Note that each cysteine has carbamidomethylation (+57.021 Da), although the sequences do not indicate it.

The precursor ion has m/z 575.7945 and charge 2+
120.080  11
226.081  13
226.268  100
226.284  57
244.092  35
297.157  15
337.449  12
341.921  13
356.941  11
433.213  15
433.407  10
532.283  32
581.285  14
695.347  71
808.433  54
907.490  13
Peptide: ENVLYVNGSR [99%]
Mods: none
Molecular formula: C49H79N15O17
Calculated mass: 1149.5778 Da
Precursor error: -2.9 ppm
Backbone bonds with an ion: 5 of 9
Organism: Chlamydomonas reinhardtii
Stretches of unproven order: E1-N2, N7-R10
Fragment annotation: 695.347 [y6], 808.433 [y7], 244.092 [b2], 532.283 [y5], 433.213 [y4], 226.081 [b2-H2O], 907.490 [y8]

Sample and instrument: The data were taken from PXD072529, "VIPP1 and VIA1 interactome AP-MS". Species in the dataset: Synechocystis sp. PCC 6803 and Chlamydomonas reinhardtii. Conditions of this sample: extract: co-immunoprecipitation eluate, in-gel trypsin digest. The sample was digested using trypsin. Frag. method: HCD.